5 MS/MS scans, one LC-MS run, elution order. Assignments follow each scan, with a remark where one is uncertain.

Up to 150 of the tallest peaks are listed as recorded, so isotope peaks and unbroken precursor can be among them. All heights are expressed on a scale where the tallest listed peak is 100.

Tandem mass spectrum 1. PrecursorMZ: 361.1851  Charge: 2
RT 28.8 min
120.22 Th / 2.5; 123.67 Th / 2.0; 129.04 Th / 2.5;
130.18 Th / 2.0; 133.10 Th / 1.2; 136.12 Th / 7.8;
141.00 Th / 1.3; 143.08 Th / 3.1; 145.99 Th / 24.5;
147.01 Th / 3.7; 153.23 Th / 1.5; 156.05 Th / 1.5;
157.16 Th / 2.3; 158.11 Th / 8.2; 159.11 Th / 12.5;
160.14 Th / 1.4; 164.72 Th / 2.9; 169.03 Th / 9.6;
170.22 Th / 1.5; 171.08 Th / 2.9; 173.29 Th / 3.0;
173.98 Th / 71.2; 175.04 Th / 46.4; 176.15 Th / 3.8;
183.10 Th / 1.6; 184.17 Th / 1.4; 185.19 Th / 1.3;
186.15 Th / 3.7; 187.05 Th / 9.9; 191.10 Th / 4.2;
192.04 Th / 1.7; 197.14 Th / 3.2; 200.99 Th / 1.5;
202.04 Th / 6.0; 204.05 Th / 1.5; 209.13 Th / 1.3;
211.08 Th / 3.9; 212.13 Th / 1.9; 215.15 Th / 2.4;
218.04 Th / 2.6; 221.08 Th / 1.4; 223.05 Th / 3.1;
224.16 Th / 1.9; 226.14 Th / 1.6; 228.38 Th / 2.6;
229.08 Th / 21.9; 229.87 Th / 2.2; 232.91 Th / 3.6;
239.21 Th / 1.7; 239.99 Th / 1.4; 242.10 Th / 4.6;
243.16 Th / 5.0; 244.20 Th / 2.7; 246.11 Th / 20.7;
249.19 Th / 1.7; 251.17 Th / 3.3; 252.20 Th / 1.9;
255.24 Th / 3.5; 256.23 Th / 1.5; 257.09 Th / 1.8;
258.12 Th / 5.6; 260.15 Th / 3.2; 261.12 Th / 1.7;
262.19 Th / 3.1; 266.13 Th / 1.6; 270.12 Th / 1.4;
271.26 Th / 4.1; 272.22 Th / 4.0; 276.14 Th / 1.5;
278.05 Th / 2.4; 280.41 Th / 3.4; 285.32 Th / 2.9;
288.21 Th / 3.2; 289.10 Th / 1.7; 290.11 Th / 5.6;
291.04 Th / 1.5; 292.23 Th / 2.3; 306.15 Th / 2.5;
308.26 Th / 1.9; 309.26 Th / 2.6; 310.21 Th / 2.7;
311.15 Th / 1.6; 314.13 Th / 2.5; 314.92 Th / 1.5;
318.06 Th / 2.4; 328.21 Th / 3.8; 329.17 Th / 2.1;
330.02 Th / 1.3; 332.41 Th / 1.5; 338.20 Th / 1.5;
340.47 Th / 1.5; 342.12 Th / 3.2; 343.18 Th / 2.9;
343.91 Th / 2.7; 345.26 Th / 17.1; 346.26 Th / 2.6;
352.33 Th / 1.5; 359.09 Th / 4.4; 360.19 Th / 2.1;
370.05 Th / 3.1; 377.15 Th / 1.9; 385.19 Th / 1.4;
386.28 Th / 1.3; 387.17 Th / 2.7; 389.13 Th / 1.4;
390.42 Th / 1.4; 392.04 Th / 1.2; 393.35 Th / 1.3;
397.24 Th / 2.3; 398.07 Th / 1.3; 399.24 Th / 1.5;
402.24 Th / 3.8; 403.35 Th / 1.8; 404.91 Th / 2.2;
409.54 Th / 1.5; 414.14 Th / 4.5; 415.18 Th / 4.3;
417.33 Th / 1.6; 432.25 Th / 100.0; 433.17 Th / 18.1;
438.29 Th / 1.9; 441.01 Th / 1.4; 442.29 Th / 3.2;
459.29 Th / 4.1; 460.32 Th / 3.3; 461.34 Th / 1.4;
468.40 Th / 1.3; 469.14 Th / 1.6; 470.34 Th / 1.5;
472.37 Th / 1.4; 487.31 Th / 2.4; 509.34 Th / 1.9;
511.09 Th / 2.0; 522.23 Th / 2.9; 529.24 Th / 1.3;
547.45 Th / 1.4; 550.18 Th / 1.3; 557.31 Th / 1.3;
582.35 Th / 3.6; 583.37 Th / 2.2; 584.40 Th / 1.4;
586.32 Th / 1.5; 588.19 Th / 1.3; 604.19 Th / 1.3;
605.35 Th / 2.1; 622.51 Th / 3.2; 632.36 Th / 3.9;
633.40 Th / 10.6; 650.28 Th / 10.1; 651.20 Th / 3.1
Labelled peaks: nothing assigned
Putative peptide: no peptide assigned

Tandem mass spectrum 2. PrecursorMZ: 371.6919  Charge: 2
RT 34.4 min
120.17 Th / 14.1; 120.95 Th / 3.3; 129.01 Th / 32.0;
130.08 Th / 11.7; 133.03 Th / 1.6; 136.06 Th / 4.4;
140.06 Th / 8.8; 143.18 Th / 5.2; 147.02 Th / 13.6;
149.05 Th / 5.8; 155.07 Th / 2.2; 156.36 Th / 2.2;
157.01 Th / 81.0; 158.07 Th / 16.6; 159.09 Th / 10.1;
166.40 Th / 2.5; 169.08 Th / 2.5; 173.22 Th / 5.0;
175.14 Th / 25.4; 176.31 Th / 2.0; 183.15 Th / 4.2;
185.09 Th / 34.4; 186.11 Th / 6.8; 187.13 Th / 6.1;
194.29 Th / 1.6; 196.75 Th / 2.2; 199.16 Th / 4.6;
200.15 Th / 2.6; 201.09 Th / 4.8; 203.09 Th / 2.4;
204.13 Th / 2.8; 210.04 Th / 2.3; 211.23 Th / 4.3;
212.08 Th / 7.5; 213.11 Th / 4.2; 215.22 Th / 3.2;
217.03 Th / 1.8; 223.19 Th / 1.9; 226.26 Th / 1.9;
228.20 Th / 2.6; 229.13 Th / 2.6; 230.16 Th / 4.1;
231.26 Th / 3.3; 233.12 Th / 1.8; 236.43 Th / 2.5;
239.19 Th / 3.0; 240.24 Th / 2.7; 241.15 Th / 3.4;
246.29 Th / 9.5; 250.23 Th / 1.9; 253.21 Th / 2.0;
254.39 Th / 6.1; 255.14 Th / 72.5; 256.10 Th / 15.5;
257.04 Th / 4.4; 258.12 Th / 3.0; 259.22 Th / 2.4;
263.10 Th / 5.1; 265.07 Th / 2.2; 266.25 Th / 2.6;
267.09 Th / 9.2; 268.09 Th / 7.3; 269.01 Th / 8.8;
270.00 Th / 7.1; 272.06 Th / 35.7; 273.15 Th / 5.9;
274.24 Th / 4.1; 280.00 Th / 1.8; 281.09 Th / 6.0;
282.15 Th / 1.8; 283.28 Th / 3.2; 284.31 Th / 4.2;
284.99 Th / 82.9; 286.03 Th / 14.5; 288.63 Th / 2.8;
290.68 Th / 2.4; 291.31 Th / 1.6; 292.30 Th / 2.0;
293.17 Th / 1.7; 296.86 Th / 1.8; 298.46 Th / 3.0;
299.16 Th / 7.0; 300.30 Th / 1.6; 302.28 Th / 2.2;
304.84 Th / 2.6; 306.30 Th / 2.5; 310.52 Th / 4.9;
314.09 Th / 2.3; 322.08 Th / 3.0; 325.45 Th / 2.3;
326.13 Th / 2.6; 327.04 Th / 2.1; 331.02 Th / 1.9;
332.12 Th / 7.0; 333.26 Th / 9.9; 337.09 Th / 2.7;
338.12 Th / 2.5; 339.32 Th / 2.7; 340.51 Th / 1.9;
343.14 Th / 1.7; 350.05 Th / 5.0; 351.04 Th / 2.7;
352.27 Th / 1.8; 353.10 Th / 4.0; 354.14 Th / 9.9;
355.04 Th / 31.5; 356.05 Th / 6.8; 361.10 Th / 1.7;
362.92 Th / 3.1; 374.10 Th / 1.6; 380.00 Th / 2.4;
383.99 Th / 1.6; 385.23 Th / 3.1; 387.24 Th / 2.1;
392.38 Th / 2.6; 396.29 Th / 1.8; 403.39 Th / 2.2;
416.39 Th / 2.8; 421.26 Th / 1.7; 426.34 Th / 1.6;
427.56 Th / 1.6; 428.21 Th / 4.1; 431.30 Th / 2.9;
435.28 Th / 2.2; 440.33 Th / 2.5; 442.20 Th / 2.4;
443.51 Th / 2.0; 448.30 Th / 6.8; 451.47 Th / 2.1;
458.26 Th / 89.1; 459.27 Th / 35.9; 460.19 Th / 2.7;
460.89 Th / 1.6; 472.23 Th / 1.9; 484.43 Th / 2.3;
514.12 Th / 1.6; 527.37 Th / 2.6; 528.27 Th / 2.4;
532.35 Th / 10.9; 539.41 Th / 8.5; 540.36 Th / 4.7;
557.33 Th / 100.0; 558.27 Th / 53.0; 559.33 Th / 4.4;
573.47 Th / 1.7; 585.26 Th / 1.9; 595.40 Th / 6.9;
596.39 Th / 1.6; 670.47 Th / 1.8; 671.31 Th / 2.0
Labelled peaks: nothing assigned
Putative peptide: not identified

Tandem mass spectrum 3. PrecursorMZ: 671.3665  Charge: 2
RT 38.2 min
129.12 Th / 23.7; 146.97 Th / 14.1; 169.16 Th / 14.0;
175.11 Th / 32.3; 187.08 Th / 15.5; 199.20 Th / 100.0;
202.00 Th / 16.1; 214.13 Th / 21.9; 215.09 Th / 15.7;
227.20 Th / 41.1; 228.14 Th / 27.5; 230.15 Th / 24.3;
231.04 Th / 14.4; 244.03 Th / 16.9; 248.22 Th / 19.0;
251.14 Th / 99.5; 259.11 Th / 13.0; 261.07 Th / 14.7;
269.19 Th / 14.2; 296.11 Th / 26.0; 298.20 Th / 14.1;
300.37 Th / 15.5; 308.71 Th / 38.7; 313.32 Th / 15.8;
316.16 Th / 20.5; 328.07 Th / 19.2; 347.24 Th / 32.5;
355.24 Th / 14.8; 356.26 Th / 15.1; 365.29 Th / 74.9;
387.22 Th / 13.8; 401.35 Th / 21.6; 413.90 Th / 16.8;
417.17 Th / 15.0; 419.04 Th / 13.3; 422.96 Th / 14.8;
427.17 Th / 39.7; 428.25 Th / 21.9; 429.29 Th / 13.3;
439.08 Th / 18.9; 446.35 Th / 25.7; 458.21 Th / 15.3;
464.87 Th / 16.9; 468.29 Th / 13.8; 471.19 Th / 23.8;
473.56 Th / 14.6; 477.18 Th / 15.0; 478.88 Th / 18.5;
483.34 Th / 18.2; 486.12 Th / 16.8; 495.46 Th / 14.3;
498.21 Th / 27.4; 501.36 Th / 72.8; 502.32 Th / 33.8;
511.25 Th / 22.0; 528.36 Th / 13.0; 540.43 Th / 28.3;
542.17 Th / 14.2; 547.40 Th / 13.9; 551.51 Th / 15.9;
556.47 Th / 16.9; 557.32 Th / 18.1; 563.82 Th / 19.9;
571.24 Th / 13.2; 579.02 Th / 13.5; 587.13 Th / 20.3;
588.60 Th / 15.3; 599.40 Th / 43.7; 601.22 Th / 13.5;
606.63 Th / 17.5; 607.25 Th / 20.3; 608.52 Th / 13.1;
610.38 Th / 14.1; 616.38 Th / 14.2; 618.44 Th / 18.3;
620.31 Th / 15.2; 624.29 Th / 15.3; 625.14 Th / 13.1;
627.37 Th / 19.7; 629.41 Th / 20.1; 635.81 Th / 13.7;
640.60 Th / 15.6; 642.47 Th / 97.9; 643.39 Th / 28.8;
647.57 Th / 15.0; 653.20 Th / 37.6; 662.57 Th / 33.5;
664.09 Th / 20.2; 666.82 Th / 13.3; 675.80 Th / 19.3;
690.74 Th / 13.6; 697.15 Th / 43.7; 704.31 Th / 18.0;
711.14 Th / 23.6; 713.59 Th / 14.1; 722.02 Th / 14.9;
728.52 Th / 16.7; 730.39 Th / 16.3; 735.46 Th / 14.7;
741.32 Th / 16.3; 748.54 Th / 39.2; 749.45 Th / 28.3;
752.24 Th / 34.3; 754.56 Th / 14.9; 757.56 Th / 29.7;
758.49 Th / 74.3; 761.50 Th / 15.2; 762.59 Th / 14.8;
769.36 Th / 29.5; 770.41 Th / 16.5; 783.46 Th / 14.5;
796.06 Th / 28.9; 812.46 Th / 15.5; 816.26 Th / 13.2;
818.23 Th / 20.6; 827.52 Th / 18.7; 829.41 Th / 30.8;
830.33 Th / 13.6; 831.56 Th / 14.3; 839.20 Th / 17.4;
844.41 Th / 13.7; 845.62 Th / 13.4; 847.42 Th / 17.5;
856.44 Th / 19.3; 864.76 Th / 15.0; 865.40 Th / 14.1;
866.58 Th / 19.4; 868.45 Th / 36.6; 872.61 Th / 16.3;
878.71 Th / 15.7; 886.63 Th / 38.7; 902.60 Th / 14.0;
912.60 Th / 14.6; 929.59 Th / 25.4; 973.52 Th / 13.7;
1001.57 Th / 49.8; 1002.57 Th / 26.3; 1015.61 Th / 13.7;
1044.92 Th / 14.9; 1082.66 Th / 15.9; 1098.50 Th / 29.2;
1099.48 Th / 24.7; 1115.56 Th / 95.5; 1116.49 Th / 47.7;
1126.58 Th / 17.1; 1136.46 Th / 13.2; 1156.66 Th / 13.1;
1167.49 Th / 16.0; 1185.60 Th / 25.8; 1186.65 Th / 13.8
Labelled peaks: nothing assigned
Putative peptide: unidentified

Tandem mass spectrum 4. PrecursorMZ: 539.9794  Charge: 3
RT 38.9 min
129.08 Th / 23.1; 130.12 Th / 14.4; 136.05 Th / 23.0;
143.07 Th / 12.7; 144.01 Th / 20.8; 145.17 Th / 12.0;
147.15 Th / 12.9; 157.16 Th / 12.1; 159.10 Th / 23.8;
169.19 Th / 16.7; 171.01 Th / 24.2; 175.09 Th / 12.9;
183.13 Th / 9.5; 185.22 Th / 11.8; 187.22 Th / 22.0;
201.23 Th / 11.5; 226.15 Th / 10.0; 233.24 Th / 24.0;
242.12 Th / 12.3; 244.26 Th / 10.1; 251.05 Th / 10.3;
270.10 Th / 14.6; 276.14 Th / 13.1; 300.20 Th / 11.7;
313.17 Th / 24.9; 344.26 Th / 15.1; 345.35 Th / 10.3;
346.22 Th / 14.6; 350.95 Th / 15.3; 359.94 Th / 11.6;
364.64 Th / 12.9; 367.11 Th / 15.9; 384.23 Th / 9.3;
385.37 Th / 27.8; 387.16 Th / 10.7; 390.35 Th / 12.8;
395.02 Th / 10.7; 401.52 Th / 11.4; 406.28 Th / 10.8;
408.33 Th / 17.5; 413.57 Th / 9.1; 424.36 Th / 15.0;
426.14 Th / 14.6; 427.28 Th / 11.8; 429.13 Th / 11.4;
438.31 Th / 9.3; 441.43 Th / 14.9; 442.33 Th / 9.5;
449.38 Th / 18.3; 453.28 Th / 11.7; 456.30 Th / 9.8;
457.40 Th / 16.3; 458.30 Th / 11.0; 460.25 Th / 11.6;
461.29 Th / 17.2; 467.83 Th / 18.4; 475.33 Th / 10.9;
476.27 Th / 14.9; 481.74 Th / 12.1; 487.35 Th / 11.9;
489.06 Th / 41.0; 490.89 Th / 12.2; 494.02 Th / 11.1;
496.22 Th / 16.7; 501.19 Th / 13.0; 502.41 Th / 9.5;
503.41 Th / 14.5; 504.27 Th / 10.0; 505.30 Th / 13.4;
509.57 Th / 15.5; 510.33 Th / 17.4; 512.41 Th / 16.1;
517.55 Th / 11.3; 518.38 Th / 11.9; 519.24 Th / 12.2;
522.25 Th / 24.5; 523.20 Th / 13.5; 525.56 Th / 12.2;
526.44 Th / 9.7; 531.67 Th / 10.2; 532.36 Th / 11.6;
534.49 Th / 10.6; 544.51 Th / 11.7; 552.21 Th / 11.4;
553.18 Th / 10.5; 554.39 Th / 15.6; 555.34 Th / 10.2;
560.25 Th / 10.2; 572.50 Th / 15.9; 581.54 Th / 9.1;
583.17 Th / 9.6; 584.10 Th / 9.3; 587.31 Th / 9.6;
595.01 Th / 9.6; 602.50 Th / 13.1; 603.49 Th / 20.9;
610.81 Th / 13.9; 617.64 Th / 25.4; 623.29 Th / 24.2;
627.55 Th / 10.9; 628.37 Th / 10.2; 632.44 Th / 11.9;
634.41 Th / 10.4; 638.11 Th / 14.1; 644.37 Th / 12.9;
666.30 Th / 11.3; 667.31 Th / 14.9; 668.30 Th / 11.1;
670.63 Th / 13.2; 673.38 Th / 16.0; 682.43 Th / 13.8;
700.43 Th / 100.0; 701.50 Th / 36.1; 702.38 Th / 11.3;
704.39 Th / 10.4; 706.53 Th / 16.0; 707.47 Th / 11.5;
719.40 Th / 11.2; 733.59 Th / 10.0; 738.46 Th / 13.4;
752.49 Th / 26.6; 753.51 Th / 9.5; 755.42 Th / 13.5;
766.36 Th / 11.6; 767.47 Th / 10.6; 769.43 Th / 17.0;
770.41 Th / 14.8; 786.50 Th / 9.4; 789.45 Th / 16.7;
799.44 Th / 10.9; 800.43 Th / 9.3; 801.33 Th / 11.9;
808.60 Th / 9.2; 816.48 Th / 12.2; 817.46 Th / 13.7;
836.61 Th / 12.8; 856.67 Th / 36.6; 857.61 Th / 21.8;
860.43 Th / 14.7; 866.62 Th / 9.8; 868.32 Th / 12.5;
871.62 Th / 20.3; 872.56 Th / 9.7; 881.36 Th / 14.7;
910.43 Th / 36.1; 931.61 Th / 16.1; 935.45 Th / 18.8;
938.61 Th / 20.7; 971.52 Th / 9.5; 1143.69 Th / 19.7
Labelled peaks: nothing assigned
Putative peptide: not identified

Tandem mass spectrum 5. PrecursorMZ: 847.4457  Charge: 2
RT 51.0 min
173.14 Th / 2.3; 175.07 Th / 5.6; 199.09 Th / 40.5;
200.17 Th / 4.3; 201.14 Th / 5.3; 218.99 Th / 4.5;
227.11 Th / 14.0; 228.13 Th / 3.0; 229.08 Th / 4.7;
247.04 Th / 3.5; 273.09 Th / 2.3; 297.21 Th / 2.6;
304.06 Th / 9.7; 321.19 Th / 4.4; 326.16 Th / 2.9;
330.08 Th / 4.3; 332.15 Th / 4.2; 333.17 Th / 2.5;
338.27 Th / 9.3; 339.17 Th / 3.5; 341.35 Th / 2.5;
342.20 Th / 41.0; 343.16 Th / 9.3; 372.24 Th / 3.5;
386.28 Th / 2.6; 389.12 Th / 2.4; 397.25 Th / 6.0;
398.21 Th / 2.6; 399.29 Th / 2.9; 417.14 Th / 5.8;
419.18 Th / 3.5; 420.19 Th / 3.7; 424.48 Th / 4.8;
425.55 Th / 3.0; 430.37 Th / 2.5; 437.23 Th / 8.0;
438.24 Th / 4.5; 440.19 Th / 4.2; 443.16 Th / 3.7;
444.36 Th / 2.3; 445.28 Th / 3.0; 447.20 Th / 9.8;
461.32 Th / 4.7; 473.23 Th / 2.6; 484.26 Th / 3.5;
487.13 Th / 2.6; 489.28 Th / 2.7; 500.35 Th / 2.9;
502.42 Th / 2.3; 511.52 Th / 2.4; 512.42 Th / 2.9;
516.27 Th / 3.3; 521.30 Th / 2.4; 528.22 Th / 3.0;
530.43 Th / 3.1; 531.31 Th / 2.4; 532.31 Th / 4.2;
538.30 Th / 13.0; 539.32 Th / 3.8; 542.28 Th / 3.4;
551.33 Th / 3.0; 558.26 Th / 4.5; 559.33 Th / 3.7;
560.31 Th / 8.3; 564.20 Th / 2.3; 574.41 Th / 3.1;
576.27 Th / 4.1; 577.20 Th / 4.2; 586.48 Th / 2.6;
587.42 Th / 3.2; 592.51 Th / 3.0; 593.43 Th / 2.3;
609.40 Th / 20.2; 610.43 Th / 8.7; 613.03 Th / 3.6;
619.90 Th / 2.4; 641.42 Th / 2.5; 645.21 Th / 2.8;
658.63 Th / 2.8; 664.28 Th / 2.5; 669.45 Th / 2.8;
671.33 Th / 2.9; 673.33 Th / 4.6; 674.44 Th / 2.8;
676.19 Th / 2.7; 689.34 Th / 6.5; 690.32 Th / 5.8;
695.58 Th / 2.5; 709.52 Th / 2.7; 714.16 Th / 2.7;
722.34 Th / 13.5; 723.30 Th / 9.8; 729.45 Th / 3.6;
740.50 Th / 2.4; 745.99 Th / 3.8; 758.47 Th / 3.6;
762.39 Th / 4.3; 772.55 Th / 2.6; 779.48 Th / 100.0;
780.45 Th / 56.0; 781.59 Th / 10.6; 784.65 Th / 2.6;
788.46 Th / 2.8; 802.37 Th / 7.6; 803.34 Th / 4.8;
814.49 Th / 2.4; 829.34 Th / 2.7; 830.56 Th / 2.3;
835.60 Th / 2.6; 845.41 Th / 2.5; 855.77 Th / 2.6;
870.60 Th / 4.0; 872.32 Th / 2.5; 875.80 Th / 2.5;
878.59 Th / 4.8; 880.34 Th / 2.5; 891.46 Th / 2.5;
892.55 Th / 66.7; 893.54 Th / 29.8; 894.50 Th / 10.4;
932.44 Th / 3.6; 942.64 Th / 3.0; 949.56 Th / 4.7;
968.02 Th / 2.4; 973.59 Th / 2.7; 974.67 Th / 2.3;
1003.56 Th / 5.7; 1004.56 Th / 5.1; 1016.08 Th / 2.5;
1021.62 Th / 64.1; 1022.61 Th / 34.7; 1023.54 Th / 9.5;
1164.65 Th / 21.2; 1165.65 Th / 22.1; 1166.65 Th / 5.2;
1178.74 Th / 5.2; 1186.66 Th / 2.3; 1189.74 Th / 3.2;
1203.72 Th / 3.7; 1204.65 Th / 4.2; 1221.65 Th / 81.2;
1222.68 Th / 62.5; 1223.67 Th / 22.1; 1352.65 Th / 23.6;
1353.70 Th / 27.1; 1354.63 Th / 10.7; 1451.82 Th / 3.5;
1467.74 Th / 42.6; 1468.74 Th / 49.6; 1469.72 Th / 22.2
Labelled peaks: 175.07 y1 +R, 1021.62 y9, 1352.65 y12 +TTE, 1467.74 y13 +D, 227.11 b2 +II, 342.20 b3 +D, 443.16 b4 +T, 673.33 b6 +TE, 1003.56 y9-H2O, 199.09 a2, 516.27 a5, 1022.61 y9 13C
Putative peptide: IIDTTEVQAINSFSR (0.40)

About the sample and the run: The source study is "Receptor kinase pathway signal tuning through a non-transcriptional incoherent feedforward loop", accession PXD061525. The sample analysed here came from Arabidopsis thaliana. The study asks how CLE45 peptide signalling through the receptor kinase BAM3 regulates its downstream effector MAKR5 in Arabidopsis vascular development. MAKR5-GFP was immunoprecipitated from wild-type or bam3-2 backgrounds after mock or CLE45 treatment in three experiments (roots, seedlings, VISUAL-assay cotyledons). Interactors and MAKR5 phosphorylation were analysed by LC-MS/MS. Sample conditions: treatment: CLE45 peptide; material: roots; dose: 20 nM; time: 3 h treatment; extract: anti-GFP immunoprecipitate, gel lane 15-250 kDa. The proteins had been digested by trypsin. The measurements were made on Orbitrap Fusion. Fragment masses are of low resolution, good to about 0.5 m/z.